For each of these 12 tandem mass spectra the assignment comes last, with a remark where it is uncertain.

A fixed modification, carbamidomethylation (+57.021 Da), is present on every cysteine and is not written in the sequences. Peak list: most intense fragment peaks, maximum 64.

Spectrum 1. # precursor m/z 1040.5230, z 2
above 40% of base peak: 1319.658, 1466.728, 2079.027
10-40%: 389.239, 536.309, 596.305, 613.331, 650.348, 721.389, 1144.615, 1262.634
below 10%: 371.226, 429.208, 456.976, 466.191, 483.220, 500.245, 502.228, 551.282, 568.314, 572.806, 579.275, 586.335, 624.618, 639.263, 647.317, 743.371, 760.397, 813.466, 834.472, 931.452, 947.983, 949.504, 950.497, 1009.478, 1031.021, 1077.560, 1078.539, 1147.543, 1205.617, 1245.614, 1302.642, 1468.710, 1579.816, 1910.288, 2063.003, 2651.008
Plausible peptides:
1. ALSNNLFGGQQDIANFELK selected as M+1 (90%)
Molecular formula: C92H143N25O30
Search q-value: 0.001
Species: Nitrososphaera viennensis
Neutral mass: 2079.031 Da (M+1 peak)
Ions assigned:
389.24	y3
536.31	y4
650.35	y5
721.39	y6
834.47	y7
949.50	y8
1077.56	y9
1205.62	y10
1262.63	y11
1319.66	y12
1466.73	y13
1579.82	y14
500.25	b5
613.33	b6
760.40	b7
371.23	y3-H2O
1245.61	y11-NH3
1302.64	y12-NH3
483.22	b5-NH3
596.31	b6-NH3
743.37	b7-NH3
1031.02	prec-H2O^2
429.21	int(LSNN)

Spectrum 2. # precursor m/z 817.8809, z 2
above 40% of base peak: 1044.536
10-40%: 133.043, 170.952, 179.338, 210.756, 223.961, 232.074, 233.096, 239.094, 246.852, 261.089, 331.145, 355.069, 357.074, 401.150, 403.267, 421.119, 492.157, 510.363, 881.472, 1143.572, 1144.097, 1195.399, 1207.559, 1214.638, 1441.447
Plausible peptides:
1. MECAVYDTYVQKK (99%)
Molecular formula: C71H111N17O23S2
Mass error: -0.5 ppm
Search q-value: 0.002
Species: Nitrososphaera viennensis
Neutral mass: 1633.747 Da
Ions assigned:
403.27	y3
881.47	y7
1044.54	y8
1214.64	y10
261.09	b2
421.12	b3
492.16	b4
233.10	a2
232.07	int(CA)
331.15	int(CAV)
133.04	immonium C(cam)

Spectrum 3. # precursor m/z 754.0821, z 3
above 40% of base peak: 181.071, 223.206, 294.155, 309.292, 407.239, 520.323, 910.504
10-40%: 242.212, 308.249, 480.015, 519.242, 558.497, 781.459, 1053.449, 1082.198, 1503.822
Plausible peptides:
1. (carb)-HILIPYASELGIEAELHAIK (40%)
2. none of these (60%)
Neutral mass: 2259.224 Da
Ions assigned:
781.46	y7
910.50	y8
181.07	b1
294.16	b2
407.24	b3
520.32	b4

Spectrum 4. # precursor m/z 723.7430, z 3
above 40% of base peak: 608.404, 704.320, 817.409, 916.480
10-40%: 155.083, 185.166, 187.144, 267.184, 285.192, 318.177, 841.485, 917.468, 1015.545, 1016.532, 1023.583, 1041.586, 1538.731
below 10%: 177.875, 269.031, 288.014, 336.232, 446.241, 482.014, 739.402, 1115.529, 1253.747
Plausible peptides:
1. (carb)-KIPGITSTVTLVVIEEQGGKG (35%)
2. none of these (65%)
Neutral mass: 2168.207 Da
Ions assigned:
318.18	y4
446.24	y5
704.32	y7
817.41	y8
916.48	y9
1015.55	y10
285.19	b2
841.49	b8
1041.59	b10
1253.75	b12
267.18	b2-H2O
1023.58	b10-H2O
155.08	int(PG)

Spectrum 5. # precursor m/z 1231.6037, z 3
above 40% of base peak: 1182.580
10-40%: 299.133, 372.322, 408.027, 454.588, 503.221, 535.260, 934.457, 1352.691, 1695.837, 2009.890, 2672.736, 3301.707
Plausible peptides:
1. GSAWTPTTGNAITM(ox)TFIETGANTGIFTATNIEMQK selected as M+1 (55%)
2. none of these (45%)
Neutral mass: 3691.789 Da (M+1 peak)
Ions assigned:
535.26	y4
934.46	y8
1182.58	y10
1352.69	y12
1695.84	y16
503.22	b5

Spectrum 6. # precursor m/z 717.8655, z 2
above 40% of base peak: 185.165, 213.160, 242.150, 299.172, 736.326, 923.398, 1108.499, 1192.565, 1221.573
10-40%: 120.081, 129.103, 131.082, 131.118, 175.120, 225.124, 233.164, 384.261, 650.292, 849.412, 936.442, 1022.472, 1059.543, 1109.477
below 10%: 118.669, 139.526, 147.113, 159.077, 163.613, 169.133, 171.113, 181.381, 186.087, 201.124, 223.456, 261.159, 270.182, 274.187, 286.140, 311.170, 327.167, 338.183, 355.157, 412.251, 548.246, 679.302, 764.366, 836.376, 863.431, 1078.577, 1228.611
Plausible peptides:
1. IVLGDSLGPDEYR selected as M+1 (99%)
Molecular formula: C63H100N16O22
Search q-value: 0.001
Species: Nitrososphaera viennensis
Neutral mass: 1433.716 Da (M+1 peak)
Ions assigned:
175.12	y1
338.18	y2
679.30	y5
736.33	y6
849.41	y7
936.44	y8
1108.50	y10
1221.57	y11
213.16	b2
185.17	a2
171.11	int(LG)
201.12	int(SL)
270.18	int(VLG)
286.14	int(LGD)

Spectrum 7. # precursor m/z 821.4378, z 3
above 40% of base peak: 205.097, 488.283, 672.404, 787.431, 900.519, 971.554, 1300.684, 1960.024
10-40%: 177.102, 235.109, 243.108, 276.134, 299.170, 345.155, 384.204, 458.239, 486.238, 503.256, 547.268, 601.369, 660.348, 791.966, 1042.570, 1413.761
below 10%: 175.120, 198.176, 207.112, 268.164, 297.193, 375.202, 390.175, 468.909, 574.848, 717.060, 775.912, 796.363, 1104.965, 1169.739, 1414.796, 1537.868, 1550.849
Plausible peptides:
1. FGANLYFVHIGSNAALDAILAER (90%)
Molecular formula: C113H172N30O32
Mass error: +6.6 ppm
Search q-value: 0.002
Species: Nitrososphaera viennensis
Neutral mass: 2461.292 Da
Ions assigned:
175.12	y1
375.20	y3
488.28	y4
601.37	y5
672.40	y6
787.43	y7
900.52	y8
971.55	y9
1042.57	y10
1300.68	y13
1413.76	y14
1550.85	y15
775.91	y15^2
1960.02	y18
205.10	b2
276.13	b3
390.18	b4
503.26	b5
486.24	b5-NH3
796.36	b7-NH3
177.10	a2
243.11	int(GAN)
299.17	int(ANL)
384.20	int(FVH)
547.27	int(YFVH)

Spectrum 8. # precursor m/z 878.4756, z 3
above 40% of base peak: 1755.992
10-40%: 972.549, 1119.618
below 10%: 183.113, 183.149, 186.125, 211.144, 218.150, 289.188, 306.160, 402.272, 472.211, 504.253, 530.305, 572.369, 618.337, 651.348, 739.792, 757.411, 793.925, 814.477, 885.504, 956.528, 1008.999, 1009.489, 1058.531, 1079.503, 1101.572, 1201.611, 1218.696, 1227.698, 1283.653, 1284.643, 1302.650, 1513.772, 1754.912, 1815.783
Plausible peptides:
1. KLSEEGIETN(deam)VTLVFSANQAVLAAK (80%)
2. KLSEEGIETNVTLVFSANQAVLAAK selected as M+1 (10%)
Species: Nitrososphaera viennensis
Neutral mass: 2632.405 Da
Ions assigned (top candidate):
218.15	y2
289.19	y3
402.27	y4
572.37	y6
814.48	y8
885.50	y9
972.55	y10
1119.62	y11
1218.70	y12
757.41	b7
1201.61	b11
1302.65	b12
1284.64	b12-H2O
1058.53	b20-NH3^2

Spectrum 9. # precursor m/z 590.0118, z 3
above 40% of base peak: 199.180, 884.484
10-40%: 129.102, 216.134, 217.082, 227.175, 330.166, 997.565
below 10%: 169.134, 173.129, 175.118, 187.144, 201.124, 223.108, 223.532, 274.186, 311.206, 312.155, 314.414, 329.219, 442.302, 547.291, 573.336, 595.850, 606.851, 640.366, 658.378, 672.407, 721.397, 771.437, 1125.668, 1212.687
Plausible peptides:
1. IISEISKLPDVK(ac)EVR (90%)
Molecular formula: C79H138N20O25
Mass error: -0.4 ppm
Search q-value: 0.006
Species: Nitrososphaera viennensis
Neutral mass: 1767.014 Da
Ions assigned:
175.12	y1
274.19	y2
573.34	y4
672.41	y5
884.48	y7
997.57	y8
1125.67	y9
1212.69	y10
606.85	y10^2
771.44	y13^2
227.18	b2
199.18	a2
173.13	int(IS-CO)
201.12	int(IS)
216.13	int(SK)
217.08	int(SE)
311.21	int(ISK-H2O)
312.16	int(PDV)
329.22	int(ISK)
330.17	int(ISE)
442.30	int(ISKL)

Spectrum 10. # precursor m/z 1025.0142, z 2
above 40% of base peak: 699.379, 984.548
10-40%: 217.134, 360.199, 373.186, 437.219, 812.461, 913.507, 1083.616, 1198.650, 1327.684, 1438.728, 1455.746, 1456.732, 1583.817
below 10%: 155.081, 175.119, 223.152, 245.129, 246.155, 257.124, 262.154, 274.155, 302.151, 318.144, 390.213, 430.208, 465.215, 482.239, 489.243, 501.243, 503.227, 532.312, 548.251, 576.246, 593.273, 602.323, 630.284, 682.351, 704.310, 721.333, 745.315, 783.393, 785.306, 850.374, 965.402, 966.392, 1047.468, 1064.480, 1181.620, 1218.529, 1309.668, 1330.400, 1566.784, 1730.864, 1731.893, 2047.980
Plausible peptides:
1. YGPFQQEDVATLPLENAR selected as M+1 (99%)
Molecular formula: C91H138N24O30
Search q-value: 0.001
Species: Nitrososphaera viennensis
Neutral mass: 2048.014 Da (M+1 peak)
Ions assigned:
175.12	y1
246.16	y2
360.20	y3
489.24	y4
602.32	y5
699.38	y6
812.46	y7
913.51	y8
984.55	y9
1083.62	y10
1198.65	y11
1327.68	y12
1455.75	y13
1583.82	y14
1730.86	y15
318.14	b3
465.22	b4
593.27	b5
721.33	b6
850.37	b7
965.40	b8
1064.48	b9
682.35	y6-NH3
1181.62	y11-NH3
1309.67	y12-H2O
1438.73	y13-NH3
1566.78	y14-NH3
783.39	y14-H2O^2
576.25	b5-NH3
704.31	b6-NH3
1218.53	b11-H2O
437.22	a4
155.08	int(GP)
217.13	int(PF-CO)
245.13	int(PF)
257.12	int(QQ)
302.15	int(GPF)
373.19	int(PFQ)
430.21	int(GPFQ)
501.24	int(PFQQ)
745.32	int(PFQQED)

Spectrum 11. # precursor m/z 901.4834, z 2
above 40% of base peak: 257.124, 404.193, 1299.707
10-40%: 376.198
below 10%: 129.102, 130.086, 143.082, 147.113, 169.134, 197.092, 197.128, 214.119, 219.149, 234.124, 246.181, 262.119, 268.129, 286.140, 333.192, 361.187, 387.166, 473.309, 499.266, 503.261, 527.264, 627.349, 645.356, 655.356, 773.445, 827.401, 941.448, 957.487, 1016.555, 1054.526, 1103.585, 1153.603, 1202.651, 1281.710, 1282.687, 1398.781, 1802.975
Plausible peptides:
1. (carb)-VNFVPVSGWKGDNLVK (85%)
2. none of these (15%)
Molecular formula: C83H128N22O23
Mass error: -0.0 ppm
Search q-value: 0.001
Species: Nitrososphaera viennensis
Neutral mass: 1800.952 Da
Ions assigned:
147.11	y1
246.18	y2
473.31	y4
645.36	y6
773.45	y7
1016.56	y9
1103.59	y10
1202.65	y11
1299.71	y12
1398.78	y13
143.08	b1
257.12	b2
404.19	b3
503.26	b4
129.10	y1-H2O
130.09	y1-NH3
627.35	y6-H2O
1282.69	y12-NH3
387.17	b3-NH3
376.20	a3
169.13	int(VP-CO)
197.13	int(VP)
234.12	int(NF-CO)
262.12	int(NF)
361.19	int(NFV)
527.26	int(PVSGW)
655.36	int(PVSGWK)

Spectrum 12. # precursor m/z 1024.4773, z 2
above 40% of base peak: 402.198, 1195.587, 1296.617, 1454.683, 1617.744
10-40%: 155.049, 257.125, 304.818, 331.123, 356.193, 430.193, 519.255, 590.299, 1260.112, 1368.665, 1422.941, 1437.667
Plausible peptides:
1. TGDGVYSATGGYLSQAGEWK selected as M+1 (90%)
Molecular formula: C90H131N23O32
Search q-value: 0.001
Species: Nitrososphaera viennensis
Neutral mass: 2046.940 Da (M+1 peak)
Ions assigned:
519.26	y4
590.30	y5
1195.59	y11
1296.62	y12
1454.68	y14
1617.74	y15
331.12	b4
430.19	b5
1437.67	y14-NH3
402.20	a5
257.13	int(QAG)

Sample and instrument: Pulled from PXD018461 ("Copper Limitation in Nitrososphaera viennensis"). Material from Nitrososphaera viennensis EN76 was analysed. For digestion, trypsin was used. Which instrument? Q Exactive Plus. Fragments with a clear isotope pattern were recalculated as singly charged ions.